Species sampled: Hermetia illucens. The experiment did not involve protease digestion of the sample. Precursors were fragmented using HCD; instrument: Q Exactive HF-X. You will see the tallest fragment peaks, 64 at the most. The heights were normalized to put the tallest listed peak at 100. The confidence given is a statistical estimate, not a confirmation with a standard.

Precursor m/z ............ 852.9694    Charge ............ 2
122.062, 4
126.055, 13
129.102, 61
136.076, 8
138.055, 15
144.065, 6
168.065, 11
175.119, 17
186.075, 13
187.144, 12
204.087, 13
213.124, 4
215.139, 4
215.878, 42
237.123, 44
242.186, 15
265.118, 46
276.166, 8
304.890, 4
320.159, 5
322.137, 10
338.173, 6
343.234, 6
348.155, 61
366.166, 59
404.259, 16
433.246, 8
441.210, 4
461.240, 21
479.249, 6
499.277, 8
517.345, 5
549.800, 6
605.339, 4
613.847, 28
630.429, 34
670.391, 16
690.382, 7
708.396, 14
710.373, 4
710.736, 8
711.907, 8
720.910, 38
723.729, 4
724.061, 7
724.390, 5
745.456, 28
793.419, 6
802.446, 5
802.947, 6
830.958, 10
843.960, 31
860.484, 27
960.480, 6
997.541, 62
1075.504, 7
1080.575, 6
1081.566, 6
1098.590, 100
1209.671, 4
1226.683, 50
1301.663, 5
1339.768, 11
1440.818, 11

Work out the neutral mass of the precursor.
Neutral mass: 1703.924 Da; formula: (m/z − 1.00728) × 2.

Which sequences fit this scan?
#1 TYTIKTHDDLIKTR 99%

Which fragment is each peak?
136.076 is immonium Y, 175.119 is y1, 187.144 is TI-CO internal, 215.139 is TI internal, 237.123 is a2, 242.186 is IK internal, 265.118 is b2, 276.166 is y2, 338.173 is a3, 343.234 is TIK internal, 348.155 is b3-H2O, 366.166 is b3, 404.259 is y3, 461.240 is b4-H2O, 479.249 is b4, 499.277 is y8 2+, 517.345 is y4, 549.800 is y9 2+, 613.847 is y10 2+, 630.429 is y5, 670.391 is y11 2+, 690.382 is b6-H2O, 708.396 is b6, 711.907 is y12-H2O 2+, 720.910 is y12 2+, 745.456 is y6, 802.446 is y13 2+, 802.947 is y13 2+ M+1, 843.960 is prec-H2O 2+, 860.484 is y7, 960.480 is b8, 997.541 is y8, 1075.504 is b9, 1080.575 is y9-H2O, 1081.566 is y9-NH3, 1098.590 is y9, 1226.683 is y10, 1301.663 is b11, 1339.768 is y11, 1440.818 is y12

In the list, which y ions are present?
y1, y2, y3, y4, y5, y6, y7, y8, y9, y10, y11, y12 and y13.